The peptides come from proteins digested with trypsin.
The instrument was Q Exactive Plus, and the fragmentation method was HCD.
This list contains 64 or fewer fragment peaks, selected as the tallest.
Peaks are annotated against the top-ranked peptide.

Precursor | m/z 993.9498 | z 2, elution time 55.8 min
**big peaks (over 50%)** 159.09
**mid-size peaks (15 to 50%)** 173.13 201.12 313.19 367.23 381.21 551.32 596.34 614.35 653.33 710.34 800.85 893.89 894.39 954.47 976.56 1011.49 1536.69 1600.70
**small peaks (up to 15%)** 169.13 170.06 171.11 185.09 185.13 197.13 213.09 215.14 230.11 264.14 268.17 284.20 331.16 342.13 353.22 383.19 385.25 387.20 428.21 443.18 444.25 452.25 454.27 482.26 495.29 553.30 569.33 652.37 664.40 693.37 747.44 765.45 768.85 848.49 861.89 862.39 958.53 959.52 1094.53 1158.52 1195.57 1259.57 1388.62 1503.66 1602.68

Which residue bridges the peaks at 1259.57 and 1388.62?
The gap amounts to 129.05; the matching residue is glutamate (E) at residue mass 129.04.

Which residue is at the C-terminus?
Arginine, symbol R.

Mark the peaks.
mz,ion
185.13,y1
313.19,y2
428.21,y3
653.33,y5
710.34,y6
954.47,y8
1011.49,y9
1158.52,y10
1259.57,y11
1388.62,y12
1600.70,y14
800.85,y14²⁺
893.89,y15²⁺
201.12,b2
387.20,b3
1094.53,y10-CH4SO
1536.69,y14-CH4SO
768.85,y14-CH4SO²⁺
861.89,y15-CH4SO²⁺
173.13,a2
185.09,internal PD-CO
213.09,internal PD
342.13,internal PDE
443.18,internal PDET
159.09,Imm-W
862.39,y15-CH4SO²⁺ isotope
894.39,y15²⁺ isotope

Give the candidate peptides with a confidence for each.
TVWPDETM[+15.9949]GPFGPQDQR[+10.0083], 99%